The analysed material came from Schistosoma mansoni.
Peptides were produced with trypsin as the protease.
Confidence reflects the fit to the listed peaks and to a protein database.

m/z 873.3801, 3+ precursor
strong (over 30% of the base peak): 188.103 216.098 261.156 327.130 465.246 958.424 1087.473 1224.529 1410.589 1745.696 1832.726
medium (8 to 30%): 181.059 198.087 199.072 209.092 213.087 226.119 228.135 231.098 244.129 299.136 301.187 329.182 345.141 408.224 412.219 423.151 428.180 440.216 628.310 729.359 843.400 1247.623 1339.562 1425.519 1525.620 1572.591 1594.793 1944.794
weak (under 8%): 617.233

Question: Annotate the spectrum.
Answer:
b2 216.098
y16 1832.726
y10 1224.529
y9 1087.473
a2 188.103
y15 1745.696
y4 465.246
y12 1410.589
y2 261.156
b3-H2O 327.130
y8 958.424
y5 628.310
b2-H2O 198.087
b2-NH3 199.072
y7 843.400
b3 345.141
int. GGI 228.135
int. TGGI 329.182
y11 1339.562
y2-NH3 244.129
y13 1525.620
y3 408.224
int. TE-H2O 213.087
y6 729.359
int. TE 231.098
int. SGYD 423.151
b4-H2O 428.180

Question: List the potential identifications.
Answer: NTETGGIISGYDADHEDNTYGFNK (very strong)

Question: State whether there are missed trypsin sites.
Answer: Missed sites: 0.

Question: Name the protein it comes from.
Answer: Glycine--tRNA ligase (A0A3Q0KEV1), residues 785 to 808; the same sequence is also encoded elsewhere (other genes: 2).